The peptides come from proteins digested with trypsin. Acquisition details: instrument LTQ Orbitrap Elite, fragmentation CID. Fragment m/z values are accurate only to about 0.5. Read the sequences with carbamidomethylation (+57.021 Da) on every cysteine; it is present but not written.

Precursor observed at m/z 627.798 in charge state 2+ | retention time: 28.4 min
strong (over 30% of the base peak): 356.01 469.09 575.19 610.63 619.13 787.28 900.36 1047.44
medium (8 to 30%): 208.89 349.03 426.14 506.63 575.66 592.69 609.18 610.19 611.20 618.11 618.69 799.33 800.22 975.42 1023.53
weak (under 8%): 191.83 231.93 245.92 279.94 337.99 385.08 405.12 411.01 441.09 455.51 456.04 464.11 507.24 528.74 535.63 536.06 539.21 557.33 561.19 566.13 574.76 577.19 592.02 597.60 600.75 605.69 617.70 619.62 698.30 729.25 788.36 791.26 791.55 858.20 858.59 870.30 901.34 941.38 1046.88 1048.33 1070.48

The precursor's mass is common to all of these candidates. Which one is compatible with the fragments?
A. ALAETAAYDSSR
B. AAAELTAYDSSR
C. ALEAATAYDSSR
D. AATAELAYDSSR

Option: C; peptide: ALEAATAYDSSR. In terms of matched b and y ions, the counts are 10 for A, 8 for B, 13 for C and 7 for D.

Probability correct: 0.99
Fragment assignments: y3 (349.03) | b4 (385.08) | y4 (464.11) | b6-H2O (539.21) | b6 (557.33) | y11++ (592.69) | y5-H2O (609.18) | y5-NH3 or b7-H2O (610.19) | precursor-H2O++ (619.13) | y6 (698.30) | b8 (791.26) | y7 (799.33) | y8 (870.30) | y9 (941.38) | b10-H2O (975.42) | y10 (1070.48)